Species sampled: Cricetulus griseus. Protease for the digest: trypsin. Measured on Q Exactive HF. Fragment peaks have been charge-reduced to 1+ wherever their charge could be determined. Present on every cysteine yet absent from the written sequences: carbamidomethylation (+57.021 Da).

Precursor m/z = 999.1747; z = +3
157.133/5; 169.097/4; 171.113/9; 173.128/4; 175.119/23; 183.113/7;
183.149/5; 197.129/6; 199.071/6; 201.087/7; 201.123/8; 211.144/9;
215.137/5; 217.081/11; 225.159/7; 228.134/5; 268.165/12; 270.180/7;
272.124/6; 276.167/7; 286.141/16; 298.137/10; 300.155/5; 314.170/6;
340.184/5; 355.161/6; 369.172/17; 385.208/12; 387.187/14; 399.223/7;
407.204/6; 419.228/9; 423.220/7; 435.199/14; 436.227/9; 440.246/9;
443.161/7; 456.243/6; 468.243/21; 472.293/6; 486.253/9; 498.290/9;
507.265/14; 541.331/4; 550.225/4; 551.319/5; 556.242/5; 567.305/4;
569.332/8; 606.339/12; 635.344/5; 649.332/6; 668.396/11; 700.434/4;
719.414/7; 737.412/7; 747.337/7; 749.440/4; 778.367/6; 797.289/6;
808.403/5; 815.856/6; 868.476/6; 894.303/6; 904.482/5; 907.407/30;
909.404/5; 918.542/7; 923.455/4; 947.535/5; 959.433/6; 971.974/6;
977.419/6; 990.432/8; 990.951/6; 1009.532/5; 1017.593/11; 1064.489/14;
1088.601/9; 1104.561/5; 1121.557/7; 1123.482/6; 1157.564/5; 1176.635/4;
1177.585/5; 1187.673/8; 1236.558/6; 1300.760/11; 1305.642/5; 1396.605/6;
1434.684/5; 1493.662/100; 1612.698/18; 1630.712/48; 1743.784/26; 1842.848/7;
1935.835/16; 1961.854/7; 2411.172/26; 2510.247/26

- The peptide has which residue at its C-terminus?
  That is arginine (R).

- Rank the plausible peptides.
  GLDTVVGLLADVVLHPCLTDEEIEMTR (prob. 0.99)

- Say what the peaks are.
  171.113: b2
173.128: internal-TV-CO
175.119: y1
183.113: internal-TV-H2O
197.129: internal-LT-H2O
199.071: internal-DT-H2O
201.123: internal-TV
215.137: internal-LT
217.081: internal-DT
270.180: internal-VGL
276.167: y2
286.141: b3
300.155: internal-LAD
314.170: internal-DVV
369.172: b4-H2O
385.208: internal-ADVV
387.187: b4
399.223: internal-LADV
407.204: y3
468.243: b5-H2O
486.253: b5
567.305: b6-H2O
649.332: y5
737.412: b8-H2O
747.337: y12(2+)
778.367: y6
815.856: y13(2+)
907.407: y7
1064.489: y18(2+)
1123.482: y9
1177.585: y20(2+)
1236.558: y10
1396.605: y11
1493.662: y12
1612.698: y13-H2O
1630.712: y13
1743.784: y14
1842.848: y15
2411.172: y21
2510.247: y22

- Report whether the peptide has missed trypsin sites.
  It has none.